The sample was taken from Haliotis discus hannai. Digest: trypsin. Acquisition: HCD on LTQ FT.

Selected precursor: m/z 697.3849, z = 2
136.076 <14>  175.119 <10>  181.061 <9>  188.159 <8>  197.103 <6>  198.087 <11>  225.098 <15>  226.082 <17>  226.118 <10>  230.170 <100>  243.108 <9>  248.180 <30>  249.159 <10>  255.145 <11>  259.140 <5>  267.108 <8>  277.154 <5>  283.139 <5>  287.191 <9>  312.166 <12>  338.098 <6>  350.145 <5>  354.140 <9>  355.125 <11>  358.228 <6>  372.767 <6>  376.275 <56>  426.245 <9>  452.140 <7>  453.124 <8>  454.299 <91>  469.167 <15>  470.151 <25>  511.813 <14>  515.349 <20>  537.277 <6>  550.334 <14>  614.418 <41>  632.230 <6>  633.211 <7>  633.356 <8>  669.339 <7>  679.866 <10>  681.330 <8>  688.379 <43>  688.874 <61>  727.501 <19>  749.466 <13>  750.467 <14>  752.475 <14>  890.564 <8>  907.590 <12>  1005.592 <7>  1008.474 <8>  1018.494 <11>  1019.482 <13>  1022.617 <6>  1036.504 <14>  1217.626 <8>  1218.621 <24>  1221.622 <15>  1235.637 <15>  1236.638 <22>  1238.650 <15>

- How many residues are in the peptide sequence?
  Length: 9 residues.

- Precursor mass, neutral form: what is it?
  1392.755 Da, found by subtracting 1.00728 from the m/z and multiplying the difference by 2.

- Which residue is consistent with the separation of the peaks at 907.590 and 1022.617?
  Delta = 115.027; match: aspartate (D) (residue mass 115.027).

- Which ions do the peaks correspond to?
  376.275 y1 +K[TMT6plex], 372.767 y4 2+ +IVR, 907.590 y5 +Y, 454.299 y5 2+, 1022.617 y6 +D, 511.813 y6 2+, 633.356 y8 2+ +NE, 243.108 b2 +QN, 1018.494 b8, 515.349 y2-NH3, 614.418 y3-NH3, 727.501 y4-NH3, 890.564 y5-NH3, 1005.592 y6-NH3, 225.098 b2-H2O, 226.082 b2-NH3, 354.140 b3-H2O, 355.125 b3-NH3, 469.167 b4-H2O, 470.151 b4-NH3, 632.230 b5-H2O, 633.211 b5-NH3, 688.379 precursor-H2O 2+, 688.874 precursor-NH3 2+, 249.159 int(YI-CO), 277.154 int(YI), 136.076 immonium Y, 230.170 whole tag

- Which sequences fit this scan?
  QNEDYIVRK[TMT6plex]
Chance of being right: 99%

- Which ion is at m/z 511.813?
  m/z 511.813 is y6 2+: the last 6 residues (DYIVRK), charge 2+.

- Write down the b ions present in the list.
  b2 and b8.